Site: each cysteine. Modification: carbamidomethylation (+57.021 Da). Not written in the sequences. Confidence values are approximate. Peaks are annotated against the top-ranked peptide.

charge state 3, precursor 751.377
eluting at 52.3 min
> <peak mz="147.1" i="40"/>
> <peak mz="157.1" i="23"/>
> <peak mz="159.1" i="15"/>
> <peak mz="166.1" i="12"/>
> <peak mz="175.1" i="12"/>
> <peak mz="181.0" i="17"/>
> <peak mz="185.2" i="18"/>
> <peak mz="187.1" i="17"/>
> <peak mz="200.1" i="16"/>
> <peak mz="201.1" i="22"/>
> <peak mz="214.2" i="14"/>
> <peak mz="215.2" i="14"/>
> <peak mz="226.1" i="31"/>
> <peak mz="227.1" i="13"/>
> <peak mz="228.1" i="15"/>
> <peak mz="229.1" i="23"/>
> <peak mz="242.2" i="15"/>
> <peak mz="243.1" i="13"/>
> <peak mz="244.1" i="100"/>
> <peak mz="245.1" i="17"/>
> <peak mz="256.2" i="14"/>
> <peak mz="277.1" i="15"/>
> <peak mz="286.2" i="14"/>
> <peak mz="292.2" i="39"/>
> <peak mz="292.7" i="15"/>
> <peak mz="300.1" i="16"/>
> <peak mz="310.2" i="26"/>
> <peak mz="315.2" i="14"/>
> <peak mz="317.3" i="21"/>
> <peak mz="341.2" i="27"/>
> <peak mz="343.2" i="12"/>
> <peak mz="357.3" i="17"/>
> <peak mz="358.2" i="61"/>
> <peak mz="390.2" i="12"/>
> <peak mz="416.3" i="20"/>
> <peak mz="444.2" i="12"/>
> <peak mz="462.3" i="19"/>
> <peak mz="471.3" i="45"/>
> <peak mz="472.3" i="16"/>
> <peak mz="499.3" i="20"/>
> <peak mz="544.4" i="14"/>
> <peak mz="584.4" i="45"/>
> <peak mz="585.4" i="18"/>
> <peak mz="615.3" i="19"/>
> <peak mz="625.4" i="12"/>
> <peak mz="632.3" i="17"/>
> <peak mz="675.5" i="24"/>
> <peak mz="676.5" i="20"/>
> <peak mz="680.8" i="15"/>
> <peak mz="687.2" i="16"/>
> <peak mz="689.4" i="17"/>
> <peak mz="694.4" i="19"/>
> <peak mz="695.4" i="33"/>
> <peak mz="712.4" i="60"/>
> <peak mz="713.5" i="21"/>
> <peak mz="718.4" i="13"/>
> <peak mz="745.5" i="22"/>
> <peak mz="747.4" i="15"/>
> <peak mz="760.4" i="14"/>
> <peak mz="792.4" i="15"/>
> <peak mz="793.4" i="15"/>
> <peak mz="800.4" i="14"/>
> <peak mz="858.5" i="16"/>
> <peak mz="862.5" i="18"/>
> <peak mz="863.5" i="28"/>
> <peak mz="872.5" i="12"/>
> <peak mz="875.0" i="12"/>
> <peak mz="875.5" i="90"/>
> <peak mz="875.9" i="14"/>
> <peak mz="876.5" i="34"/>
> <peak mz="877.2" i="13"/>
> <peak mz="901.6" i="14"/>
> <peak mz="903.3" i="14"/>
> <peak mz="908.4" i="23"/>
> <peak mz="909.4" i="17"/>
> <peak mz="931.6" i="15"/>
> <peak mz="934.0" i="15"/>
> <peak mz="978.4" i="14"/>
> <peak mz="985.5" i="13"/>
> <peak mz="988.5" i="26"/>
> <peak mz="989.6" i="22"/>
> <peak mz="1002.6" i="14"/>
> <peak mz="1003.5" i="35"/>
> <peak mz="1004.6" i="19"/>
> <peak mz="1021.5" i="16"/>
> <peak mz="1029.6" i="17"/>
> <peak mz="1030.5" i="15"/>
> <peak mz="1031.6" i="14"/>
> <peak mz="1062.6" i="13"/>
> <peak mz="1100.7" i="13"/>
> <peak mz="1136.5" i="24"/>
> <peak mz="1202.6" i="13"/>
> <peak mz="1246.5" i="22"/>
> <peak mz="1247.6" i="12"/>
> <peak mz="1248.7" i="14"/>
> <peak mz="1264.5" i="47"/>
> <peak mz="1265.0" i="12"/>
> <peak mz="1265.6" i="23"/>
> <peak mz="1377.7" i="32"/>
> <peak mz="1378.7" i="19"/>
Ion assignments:
244.1 → y(2)
875.5 → y(7)
358.2 → y(3)
712.4 → y(6)
1264.5 → b(12)
584.4 → y(5)
471.3 → y(4)
147.1 → y(1)
695.4 → y(6)-NH3
1377.7 → b(13)
226.1 → y(2)-H2O
341.2 → y(3)-NH3
988.5 → y(8)
1136.5 → b(11)
908.4 → b(9)
157.1 → b(2)
745.5 → prec-H2O+++
1246.5 → b(12)-H2O
713.5 → y(6) 13C
1378.7 → b(13) 13C
462.3 → b(5)
585.4 → y(5) 13C
689.4 → b(13)++
909.4 → b(9) 13C
858.5 → y(7)-NH3
472.3 → y(4) 13C
1021.5 → b(10)
793.4 → b(8)
315.2 → b(4)
1247.6 → b(12)-H2O 13C
444.2 → b(5)-H2O
Proposed peptide: VGTGFSDEDLDQLYQILNPK, probability 0.99
Modified residues: none | Explained intensity: 45% | Backbone bonds with an ion: 15 of 19 | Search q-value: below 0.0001 | From protein: DNA ligase (lig, A9A3K1) | Protein positions: 475-494 | Protein's organism: Nitrosopumilus maritimus | Measured neutral mass: 2251.109 Da

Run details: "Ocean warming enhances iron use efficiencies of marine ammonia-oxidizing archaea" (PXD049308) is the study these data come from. Sample source (organism): Nitrosopumilus maritimus SCM1. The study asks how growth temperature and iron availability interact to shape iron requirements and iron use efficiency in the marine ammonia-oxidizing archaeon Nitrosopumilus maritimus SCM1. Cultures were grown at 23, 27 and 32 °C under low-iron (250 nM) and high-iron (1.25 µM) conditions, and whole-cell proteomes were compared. Experimental condition: strain: SCM1; material: whole cells; medium: trace metal clean medium with 1 mM ammonia. Enzyme: trypsin. The spectra were recorded on Orbitrap Fusion. Fragment tolerance: 0.5 m/z.